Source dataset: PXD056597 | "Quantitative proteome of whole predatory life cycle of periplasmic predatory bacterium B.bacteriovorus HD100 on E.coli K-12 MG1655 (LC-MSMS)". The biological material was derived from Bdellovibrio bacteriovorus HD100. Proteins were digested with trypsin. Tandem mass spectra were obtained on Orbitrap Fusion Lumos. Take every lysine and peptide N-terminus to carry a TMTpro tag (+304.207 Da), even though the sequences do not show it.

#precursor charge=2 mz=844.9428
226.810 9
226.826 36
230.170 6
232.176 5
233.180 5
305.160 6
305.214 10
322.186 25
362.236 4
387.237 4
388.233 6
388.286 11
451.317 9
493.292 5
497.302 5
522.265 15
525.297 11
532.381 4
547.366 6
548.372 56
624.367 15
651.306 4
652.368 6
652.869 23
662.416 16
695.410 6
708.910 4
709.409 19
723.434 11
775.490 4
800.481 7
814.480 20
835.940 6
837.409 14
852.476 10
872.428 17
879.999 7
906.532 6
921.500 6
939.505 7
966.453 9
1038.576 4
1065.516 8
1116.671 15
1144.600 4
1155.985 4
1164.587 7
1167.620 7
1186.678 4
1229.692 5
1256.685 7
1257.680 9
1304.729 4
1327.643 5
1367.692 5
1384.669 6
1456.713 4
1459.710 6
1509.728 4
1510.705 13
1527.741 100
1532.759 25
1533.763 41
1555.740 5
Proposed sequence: GYVVESVEAEFR [very high, 99%]
Modified residues: only the fixed ones | Chemical formula: C70[13C]7H118N16[15N]2O24 | Calculated monoisotopic mass: 1687.8742 Da | Precursor error: -1.9 ppm | Taxon: Bdellovibrio bacteriovorus | Measured neutral mass: 1687.871 Da | Order not fixed by the main ion series: A9-E10, F11-R12
Matched peaks:
226.810 9 "?"
226.826 36 "?"
230.170 6 "?"
232.176 5 "?"
233.180 5 "?"
305.160 6 "y2-NH3"
305.214 10 "intact tag"
322.186 25 "y2"
362.236 4 "b1"
387.237 4 "?"
388.233 6 "?"
388.286 11 "?"
451.317 9 "?"
493.292 5 "?"
497.302 5 "a2"
522.265 15 "y4"
525.297 11 "b2"
532.381 4 "?"
547.366 6 "?"
548.372 56 "?"
624.367 15 "b3"
651.306 4 "y5"
652.368 6 "?"
652.869 23 "?"
662.416 16 "?"
695.410 6 "?"
708.910 4 "?"
709.409 19 "?"
723.434 11 "b4"
775.490 4 "?"
800.481 7 "?"
814.480 20 "?"
835.940 6 "precursor-H2O++"
837.409 14 "y7"
852.476 10 "b5"
872.428 17 "?"
879.999 7 "?"
906.532 6 "?"
921.500 6 "b6-H2O"
939.505 7 "b6"
966.453 9 "y8"
1038.576 4 "b7"
1065.516 8 "y9"
1116.671 15 "?"
1144.600 4 "?"
1155.985 4 "?"
1164.587 7 "y10"
1167.620 7 "b8"
1186.678 4 "?"
1229.692 5 "?"
1256.685 7 "?"
1257.680 9 "?"
1304.729 4 "?"
1327.643 5 "y11"
1367.692 5 "b10"
1384.669 6 "?"
1456.713 4 "?"
1459.710 6 "?"
1509.728 4 "?"
1510.705 13 "?"
1527.741 100 "?"
1532.759 25 "?"
1533.763 41 "?"
1555.740 5 "?"
Further peaks fit a co-eluting peptide: STYTDKLPLMINPK, charge 3, m/z 845.17; its peaks: y1 451.32, b2 493.29, y2 548.37, y3 662.42, b5 872.43, y5 906.53, y7 1116.67, b6 1304.73